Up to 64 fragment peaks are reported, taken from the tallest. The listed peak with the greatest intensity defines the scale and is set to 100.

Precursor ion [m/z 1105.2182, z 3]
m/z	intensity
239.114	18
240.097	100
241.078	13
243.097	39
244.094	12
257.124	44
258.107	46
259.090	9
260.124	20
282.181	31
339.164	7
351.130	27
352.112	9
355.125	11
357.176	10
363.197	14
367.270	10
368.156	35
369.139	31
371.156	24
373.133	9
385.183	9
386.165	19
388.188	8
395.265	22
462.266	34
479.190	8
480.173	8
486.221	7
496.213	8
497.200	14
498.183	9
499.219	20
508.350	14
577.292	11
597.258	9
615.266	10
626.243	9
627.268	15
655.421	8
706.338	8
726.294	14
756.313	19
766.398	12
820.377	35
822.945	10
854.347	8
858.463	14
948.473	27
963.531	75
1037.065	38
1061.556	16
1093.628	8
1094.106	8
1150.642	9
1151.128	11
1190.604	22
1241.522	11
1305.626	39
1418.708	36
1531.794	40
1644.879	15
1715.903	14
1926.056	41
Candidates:
- (+42.01)-AEQQQEEENLFPIAILIDELKNEDVSTR, probability 0.99
Mods: acetylation on the N-terminus
Elemental formula: C143H229N37O53
Calculated mass: 3312.6361 Da
Mass error: -1.0 ppm
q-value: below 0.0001
Species: Echinococcus multilocularis
Order not fixed by the main ion series: A1-E2, N9-L10, P12-I13, S26-R28
Annotated peaks: int. EQ-H2O at 240.097, y17^2+ at 963.531, int. EQ at 258.107, int. QQ at 257.124, y17 at 1926.056, y13 at 1531.794, y11 at 1305.626, b2 at 243.097, y18^2+ at 1037.065, y12 at 1418.708, int. EQQ-H2O at 368.156, y7 at 820.377, y4 at 462.266, int. PIA at 282.181, y8 at 948.473, b3 at 371.156, y10 at 1190.604, int. PIAI at 395.265, b4 at 499.219, b6 at 756.313, int. EQQ at 386.165, y9 at 1061.556, b5 at 627.268, y14 at 1644.879, int. PIAIL at 508.350, y15 at 1715.903, y3 at 363.197, y15^2+ at 858.463, int. EN at 244.094, y13^2+ at 766.398, b10 at 1241.522, y5 at 577.292, int. EEN-H2O at 355.125, y14^2+ at 822.945, int. ENL at 357.176, int. QQQ at 385.183, y20^2+ at 1150.642, int. EEN at 373.133, y6 at 706.338, int. EENL at 486.221, int. ENL-H2O at 339.164

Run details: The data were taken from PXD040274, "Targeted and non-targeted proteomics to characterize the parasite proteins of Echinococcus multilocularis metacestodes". Sample: Echinococcus multilocularis. The sample: material: metacestode vesicle tissue; method: nanoLC C18, Q Exactive, data-dependent label-free. Proteins were digested with trypsin. Ions fragmented via HCD.